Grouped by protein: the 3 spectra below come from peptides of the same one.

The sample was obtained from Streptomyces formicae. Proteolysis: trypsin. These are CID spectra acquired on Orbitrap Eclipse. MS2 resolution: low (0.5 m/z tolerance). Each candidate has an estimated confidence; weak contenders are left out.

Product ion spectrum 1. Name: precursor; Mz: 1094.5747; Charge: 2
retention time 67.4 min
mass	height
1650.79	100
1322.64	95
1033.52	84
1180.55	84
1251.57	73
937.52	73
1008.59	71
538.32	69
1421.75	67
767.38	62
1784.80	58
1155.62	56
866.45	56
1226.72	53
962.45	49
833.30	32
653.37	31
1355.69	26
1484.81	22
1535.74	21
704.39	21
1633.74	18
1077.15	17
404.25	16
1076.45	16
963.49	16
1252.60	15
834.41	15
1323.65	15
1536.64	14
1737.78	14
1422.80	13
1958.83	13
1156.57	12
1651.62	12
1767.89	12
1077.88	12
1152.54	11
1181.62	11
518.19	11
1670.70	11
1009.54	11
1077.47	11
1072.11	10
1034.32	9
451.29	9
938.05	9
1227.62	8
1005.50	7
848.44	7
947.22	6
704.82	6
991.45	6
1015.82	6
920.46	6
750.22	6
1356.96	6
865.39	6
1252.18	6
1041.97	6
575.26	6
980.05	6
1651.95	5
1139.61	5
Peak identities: [(451.29, "y1+"), (538.32, "y2+"), (653.37, "y3+"), (767.38, "y4+"), (866.45, "y5+"), (937.52, "y6+"), (1008.59, "y7+"), (1155.62, "y8+"), (1226.72, "y9+"), (1355.69, "y10+"), (1484.81, "y11+"), (1670.70, "y13+"), (1784.80, "y14+"), (404.25, "b1+"), (518.19, "b2+"), (575.26, "b3+"), (704.39, "b4+"), (833.30, "b5+"), (962.45, "b6+"), (1033.52, "b7+"), (1180.55, "b8+"), (1251.57, "b9+"), (1322.64, "b10+"), (1421.75, "b11+"), (1535.74, "b12+"), (1650.79, "b13+"), (1737.78, "b14+"), (848.44, "y5-H2O+"), (920.46, "y6-NH3+"), (991.45, "y7-NH3+"), (1767.89, "y14-NH3+"), (1633.74, "b13-NH3+"), (1005.50, "a7+"), (1152.54, "a8+"), (834.41, "b5+ 13C"), (963.49, "b6+ 13C"), (1009.54, "y7+ 13C"), (1034.32, "b7+ 13C"), (1156.57, "y8+ 13C"), (1181.62, "b8+ 13C"), (1227.62, "y9+ 13C"), (1323.65, "b10+ 13C"), (1422.80, "b11+ 13C"), (1536.64, "b12+ 13C"), (1651.62, "b13+ 13C")]
Putative peptide: [TMTpro]-VNGEEEAFAAVNDSK[TMTpro]
Probability: 99%

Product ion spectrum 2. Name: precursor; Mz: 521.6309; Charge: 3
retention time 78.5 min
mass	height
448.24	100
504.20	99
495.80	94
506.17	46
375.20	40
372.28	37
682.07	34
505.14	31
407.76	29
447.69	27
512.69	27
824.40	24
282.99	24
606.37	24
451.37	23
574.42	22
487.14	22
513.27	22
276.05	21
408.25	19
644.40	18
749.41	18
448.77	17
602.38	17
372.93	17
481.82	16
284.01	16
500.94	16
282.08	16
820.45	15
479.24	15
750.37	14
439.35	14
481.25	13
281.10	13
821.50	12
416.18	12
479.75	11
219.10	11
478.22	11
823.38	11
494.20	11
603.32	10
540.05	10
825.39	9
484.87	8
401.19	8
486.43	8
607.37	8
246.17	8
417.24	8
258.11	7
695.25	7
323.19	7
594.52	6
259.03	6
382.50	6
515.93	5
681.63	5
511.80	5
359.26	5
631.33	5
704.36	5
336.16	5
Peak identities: [(416.18, "y4+"), (602.38, "y5+"), (749.41, "y6+"), (375.20, "y6++"), (820.45, "y7+"), (479.24, "y8++"), (606.37, "b3+"), (372.28, "b4++"), (407.76, "b5++"), (481.25, "b6++"), (574.42, "b7++"), (515.93, "precursor-H2O+++"), (607.37, "b3+ 13C")]
Putative peptide: [TMTpro]-TSIHAFWLAGR
Probability: 99%

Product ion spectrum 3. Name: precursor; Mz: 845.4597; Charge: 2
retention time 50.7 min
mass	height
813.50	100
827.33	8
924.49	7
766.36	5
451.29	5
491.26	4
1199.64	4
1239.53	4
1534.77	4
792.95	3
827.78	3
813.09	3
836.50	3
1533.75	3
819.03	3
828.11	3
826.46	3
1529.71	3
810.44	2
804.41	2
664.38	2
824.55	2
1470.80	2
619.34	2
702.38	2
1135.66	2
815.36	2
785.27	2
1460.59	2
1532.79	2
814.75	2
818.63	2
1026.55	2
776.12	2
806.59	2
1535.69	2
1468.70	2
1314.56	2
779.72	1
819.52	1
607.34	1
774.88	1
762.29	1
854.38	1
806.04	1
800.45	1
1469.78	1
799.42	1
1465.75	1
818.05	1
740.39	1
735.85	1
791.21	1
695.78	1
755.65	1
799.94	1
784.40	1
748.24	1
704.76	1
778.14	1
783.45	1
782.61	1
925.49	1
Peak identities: [(451.29, "y1+"), (664.38, "y4+"), (827.33, "y5+"), (924.49, "y6+"), (1199.64, "y8+"), (491.26, "b2+"), (619.34, "b3+"), (766.36, "b4+"), (1239.53, "b9+"), (810.44, "y5-NH3+"), (836.50, "precursor-H2O++"), (925.49, "y6+ 13C")]
Putative peptide: [TMTpro]-ADQM[Oxidation]PYGGVK[TMTpro]
Probability: 99%

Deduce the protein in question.
Aldehyde dehydrogenase family protein (KY5_5834, A0A291QGX0).

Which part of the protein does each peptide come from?
TSIHAFWLAGR (2-12), VNGEEEAFAAVNDSK (392-406), ADQMPYGGVK (443-452).

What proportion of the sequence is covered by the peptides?
Residues covered: 36; residues in the protein: 481; coverage: 7%.